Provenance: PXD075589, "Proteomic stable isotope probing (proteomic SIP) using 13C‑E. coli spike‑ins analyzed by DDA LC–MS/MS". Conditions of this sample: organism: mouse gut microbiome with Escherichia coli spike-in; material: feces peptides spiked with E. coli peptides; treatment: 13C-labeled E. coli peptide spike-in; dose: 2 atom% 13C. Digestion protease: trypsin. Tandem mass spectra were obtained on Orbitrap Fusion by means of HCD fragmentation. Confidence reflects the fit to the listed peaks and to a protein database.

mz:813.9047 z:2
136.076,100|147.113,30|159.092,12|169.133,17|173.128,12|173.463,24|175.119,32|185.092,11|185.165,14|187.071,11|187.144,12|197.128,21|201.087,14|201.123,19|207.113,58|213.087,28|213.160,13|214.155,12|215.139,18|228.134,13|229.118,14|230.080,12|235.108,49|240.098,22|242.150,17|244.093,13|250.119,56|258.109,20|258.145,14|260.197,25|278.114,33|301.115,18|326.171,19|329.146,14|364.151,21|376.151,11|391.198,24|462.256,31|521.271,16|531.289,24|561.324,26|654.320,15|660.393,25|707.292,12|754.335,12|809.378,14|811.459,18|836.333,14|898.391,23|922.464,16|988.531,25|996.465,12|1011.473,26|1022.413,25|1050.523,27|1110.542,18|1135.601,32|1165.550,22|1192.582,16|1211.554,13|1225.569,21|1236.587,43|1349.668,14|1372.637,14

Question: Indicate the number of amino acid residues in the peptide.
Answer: Residues: 14.

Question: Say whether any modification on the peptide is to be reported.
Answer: The answer is no.

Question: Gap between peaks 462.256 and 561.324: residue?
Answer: gap=99.068; residue=valine (V); residue mass=99.068

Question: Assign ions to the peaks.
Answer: {"y1": 147.113, "y2": 260.197, "y4": 462.256, "y5": 561.324, "y6": 660.393, "y9": 988.531, "y10": 1135.601, "b2": 235.108, "b3": 364.151, "b10": 1165.550, "a2": 207.113, "int(AEQ)": 329.146, "imm(Y)": 136.076}

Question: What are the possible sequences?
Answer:
1. YAEQFDNVVVSDIK (0.99)

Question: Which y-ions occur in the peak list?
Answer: y1, y2, y4, y5, y6, y9 and y10.

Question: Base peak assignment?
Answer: The ion observed at m/z 136.076 is imm(Y). It represents the immonium ion of tyrosine.